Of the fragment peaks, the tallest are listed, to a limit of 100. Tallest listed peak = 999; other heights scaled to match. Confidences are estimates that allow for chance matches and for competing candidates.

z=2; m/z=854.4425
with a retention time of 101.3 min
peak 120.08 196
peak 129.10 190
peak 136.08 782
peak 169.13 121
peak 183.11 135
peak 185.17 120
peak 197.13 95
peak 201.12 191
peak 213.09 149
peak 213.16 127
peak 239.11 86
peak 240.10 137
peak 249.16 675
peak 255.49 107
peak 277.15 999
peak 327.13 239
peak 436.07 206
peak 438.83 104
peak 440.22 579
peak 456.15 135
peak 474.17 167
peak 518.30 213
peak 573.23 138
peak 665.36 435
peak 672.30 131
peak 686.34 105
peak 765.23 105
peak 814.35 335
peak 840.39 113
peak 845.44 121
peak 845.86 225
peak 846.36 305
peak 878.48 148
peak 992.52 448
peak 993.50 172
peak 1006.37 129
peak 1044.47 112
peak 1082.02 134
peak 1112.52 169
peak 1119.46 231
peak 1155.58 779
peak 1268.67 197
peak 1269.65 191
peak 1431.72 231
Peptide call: IYYIYNNVFGNSLK
Confidence: 0.99
Competing matches: nothing close
Modified residues: none
Molecular formula: C82H118N18O22
Protein: Dynamin-related protein DNM1 (DNM1, P54861)
Organism: Saccharomyces cerevisiae
Order not fixed by the main ion series: I1-Y2, N7-V8, G10-K14
Interpreted peaks: {"y5": 518.30, "y6": 665.36, "y8": 878.48, "y9": 992.52, "y10": 1155.58, "y11": 1268.67, "y12": 1431.72, "b2": 277.15, "b3": 440.22, "y1-H2O": 129.10, "a2": 249.16, "prec-H2O++": 845.44, "SL-H2O internal": 183.11, "SL internal": 201.12, "YY internal": 327.13, "immonium F": 120.08, "immonium Y": 136.08}

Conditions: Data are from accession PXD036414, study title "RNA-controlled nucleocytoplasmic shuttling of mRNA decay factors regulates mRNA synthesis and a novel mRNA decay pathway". In terms of species, the sample is from Saccharomyces cerevisiae. Sample details: treatment: anti-FLAG pull-down (bait Xrn1-FLAG); extract: SDS-PAGE in-gel tryptic digest. Proteins were proteolysed with trypsin. How were the spectra acquired? On Q Exactive, using HCD.